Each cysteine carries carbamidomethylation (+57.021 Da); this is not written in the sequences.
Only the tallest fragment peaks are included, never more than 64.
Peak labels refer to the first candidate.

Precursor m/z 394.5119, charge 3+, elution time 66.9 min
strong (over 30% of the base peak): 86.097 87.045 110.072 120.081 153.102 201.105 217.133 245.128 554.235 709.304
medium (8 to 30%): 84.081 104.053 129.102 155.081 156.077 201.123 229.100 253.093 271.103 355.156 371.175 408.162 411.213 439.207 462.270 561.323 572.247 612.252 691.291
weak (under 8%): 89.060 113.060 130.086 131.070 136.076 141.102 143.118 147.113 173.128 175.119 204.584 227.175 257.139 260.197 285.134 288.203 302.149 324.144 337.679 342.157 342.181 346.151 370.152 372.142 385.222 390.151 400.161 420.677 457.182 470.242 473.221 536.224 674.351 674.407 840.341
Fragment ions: 156.077 -> y1 +H; 271.103 -> y2 +D; 408.162 -> y3 +H; 204.584 -> y3 2+; 612.252 -> y5 +GF; 709.304 -> y6 +P; 355.156 -> y6 2+; 840.341 -> y7 +M; 420.677 -> y7 2+; 245.128 -> b2 +PF; 342.181 -> b3 +P; 473.221 -> b4 +M; 253.093 -> y2-H2O; 390.151 -> y3-H2O; 691.291 -> y6-H2O; 346.151 -> y6-H2O 2+; 217.133 -> a2; 155.081 -> internal PG; 201.105 -> internal PM-CO; 229.100 -> internal PM; 257.139 -> internal FH-CO; 285.134 -> internal FH; 302.149 -> internal PGF; 342.157 -> internal GFH; 400.161 -> internal FHD; 439.207 -> internal PGFH; 457.182 -> internal GFHD; 554.235 -> internal PGFHD; 104.053 -> Imm-M; 110.072 -> Imm-H; 120.081 -> Imm-F
Peptide matches:
1) PFPMPGFHDH, almost certain
Monoisotopic mass: 1180.5124 Da
Error: +1.2 ppm
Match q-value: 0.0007
Source protein: Serine hydroxymethyltransferase (SHMT2, E6ZF77)
Residues: 504-513
Taxon: Dicentrarchus labrax
Observed mass: 1180.514 Da
Residues whose order the peaks leave open: P1-F2, G6-F7

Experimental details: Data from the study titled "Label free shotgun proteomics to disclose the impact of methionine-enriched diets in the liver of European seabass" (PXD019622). Material from Dicentrarchus labrax was analysed. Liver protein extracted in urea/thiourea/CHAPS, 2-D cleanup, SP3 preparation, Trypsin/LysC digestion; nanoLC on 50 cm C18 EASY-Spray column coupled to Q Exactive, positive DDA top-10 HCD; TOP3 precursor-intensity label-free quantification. The sample: material: liver; time: 85 days of feeding. Cleavage enzyme: trypsin. Analysis was carried out on Q Exactive.